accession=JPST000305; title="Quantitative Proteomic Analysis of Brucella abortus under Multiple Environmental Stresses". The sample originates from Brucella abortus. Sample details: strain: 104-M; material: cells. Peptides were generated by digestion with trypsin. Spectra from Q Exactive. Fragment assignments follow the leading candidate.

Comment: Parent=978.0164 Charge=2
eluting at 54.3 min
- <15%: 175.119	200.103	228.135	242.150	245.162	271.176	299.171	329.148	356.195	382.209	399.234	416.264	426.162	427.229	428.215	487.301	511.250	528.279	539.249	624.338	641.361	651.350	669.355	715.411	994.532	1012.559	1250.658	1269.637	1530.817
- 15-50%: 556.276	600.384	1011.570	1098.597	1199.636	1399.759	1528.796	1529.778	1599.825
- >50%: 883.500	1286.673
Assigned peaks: y1 175.119 | internal QA 200.103 | b3 228.135 | internal IQ 242.150 | y2-NH3 271.176 | internal GIQ 299.171 | internal QAE 329.148 | b4 356.195 | y3-NH3 399.234 | y3 416.264 | b5 427.229 | internal DLAQ 428.215 | y4 487.301 | a6 528.279 | b6-NH3 539.249 | b6 556.276 | y5 600.384 | a7 641.361 | b7-H2O 651.350 | b7 669.355 | y6 715.411 | y8 883.500 | y9-NH3 994.532 | y9 1011.570 | y10 1098.597 | y11 1199.636 | y12-NH3 1269.637 | y12 1286.673 | y13 1399.759 | y14 1528.796 | y15 1599.825
Candidate: GGIQAEISTSQPADLAQLR (99%)
Molecular formula: C82H139N25O30; Calculated monoisotopic mass: 1954.0120 Da; Bonds covered: 14 of 18; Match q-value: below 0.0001; Protein match: Multifunctional fusion protein (secF, Q57CH6); Order not shown by the fragments: G1-I3, P12-A13, Q17-L18